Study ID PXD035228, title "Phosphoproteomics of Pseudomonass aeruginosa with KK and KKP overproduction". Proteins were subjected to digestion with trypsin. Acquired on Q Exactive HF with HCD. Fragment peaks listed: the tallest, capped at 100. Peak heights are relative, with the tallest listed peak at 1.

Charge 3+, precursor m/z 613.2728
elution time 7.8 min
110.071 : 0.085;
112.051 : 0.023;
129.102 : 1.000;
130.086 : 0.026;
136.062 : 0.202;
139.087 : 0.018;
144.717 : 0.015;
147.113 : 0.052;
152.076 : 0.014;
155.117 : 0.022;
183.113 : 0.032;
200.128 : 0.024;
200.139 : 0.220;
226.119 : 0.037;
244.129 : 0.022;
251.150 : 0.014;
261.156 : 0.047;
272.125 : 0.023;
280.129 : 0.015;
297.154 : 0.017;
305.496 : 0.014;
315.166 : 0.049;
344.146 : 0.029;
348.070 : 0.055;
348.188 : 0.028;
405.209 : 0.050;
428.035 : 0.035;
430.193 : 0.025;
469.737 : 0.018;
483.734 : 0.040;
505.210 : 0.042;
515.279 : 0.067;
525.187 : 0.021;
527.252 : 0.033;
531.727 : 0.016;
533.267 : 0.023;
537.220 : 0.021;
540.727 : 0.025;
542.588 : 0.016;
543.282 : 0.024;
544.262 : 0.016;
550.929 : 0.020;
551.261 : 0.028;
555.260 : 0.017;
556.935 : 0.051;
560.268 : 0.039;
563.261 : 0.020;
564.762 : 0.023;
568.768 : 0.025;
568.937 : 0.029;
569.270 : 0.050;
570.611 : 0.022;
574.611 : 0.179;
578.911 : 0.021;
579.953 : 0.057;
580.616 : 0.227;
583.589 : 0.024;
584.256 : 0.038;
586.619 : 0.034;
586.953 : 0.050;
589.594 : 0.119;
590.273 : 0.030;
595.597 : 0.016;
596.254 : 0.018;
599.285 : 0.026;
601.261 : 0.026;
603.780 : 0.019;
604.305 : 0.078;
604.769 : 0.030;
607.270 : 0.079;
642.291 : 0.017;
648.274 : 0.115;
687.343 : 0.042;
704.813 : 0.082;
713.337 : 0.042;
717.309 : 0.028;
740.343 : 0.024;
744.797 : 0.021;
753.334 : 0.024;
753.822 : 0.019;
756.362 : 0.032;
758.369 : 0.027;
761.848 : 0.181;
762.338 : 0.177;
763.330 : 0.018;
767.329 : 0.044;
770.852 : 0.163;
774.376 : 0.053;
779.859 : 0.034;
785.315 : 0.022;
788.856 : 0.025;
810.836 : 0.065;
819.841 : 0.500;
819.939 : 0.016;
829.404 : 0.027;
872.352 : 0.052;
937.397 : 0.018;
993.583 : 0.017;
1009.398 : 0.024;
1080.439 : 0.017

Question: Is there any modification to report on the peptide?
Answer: Yes, the peptide bears phosphorylation on T11.

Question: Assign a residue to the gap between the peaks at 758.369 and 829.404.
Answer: A residue mass of 71.037, that of alanine (A), matches the observed gap of 71.035.

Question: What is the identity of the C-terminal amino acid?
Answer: Lysine [K].

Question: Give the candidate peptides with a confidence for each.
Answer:
- AKDDISQAHST[+79.9663]AQGSNK (0.98)

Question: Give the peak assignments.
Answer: imm. H = 110.071 | y1-H2O = 129.102 | y1-NH3 = 130.086 | y1 = 147.113 | b2-NH3 = 183.113 | b2 = 200.139 | y2-NH3 = 244.129 | y2 = 261.156 | b3-H2O = 297.154 | b3 = 315.166 | internal-DDI = 344.146 | y3 = 348.188 | y4 = 405.209 | b4 = 430.193 | b9++ = 483.734 | y9++ = 505.210 | a5 = 515.279 | b10++ = 527.252 | y10-H2O++ = 531.727 | y5 = 533.267 | y10++ = 540.727 | b5 = 543.282 | b11-H3PO4++ = 568.768 | p-H3PO4+++ = 580.616 | y16+++ = 589.594 | y12-H3PO4++ = 599.285 | y6 = 604.305 | p-H2O+++ = 607.270 | y12++ = 648.274 | y7-H3PO4 = 687.343 | y13++ = 704.813 | y14-H3PO4++ = 713.337 | b13++ = 717.309 | b7 = 758.369 | y15-H3PO4++ = 770.852 | y8-H3PO4 = 774.376 | y7 = 785.315 | y15-H2O++ = 810.836 | y15++ = 819.841 | b8 = 829.404 | y8 = 872.352 | y10 = 1080.439